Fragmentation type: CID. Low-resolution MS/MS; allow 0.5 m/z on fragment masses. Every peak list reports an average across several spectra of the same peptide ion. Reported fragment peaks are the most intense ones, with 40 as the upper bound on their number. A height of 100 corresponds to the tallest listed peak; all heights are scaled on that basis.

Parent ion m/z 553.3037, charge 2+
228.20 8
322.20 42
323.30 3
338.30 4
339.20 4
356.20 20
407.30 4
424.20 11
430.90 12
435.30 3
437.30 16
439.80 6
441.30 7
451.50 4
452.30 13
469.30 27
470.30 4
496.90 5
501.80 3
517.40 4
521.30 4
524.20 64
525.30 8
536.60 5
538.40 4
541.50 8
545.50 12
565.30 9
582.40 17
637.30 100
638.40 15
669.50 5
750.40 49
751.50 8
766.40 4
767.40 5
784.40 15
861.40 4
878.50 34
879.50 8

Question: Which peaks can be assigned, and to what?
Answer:
322.20  y2
437.30  y3
524.20  y4
637.30  y5
750.40  y6
878.50  y7
439.80  y7(2+)
496.90  y8(2+)
228.20  b2
356.20  b3
469.30  b4
582.40  b5
669.50  b6
784.40  b7
861.40  y7-NH3
430.90  y7-H2O(2+)
338.30  b3-H2O
339.20  b3-NH3
452.30  b4-NH3
565.30  b5-NH3
766.40  b7-H2O
767.40  b7-NH3
441.30  a4
470.30  b4 iso1
525.30  y4 iso1
638.40  y5 iso1
751.50  y6 iso1
879.50  y7 iso1

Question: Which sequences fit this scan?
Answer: LNQILSDFR
Confidence: very strong, 99%
Other candidates: none found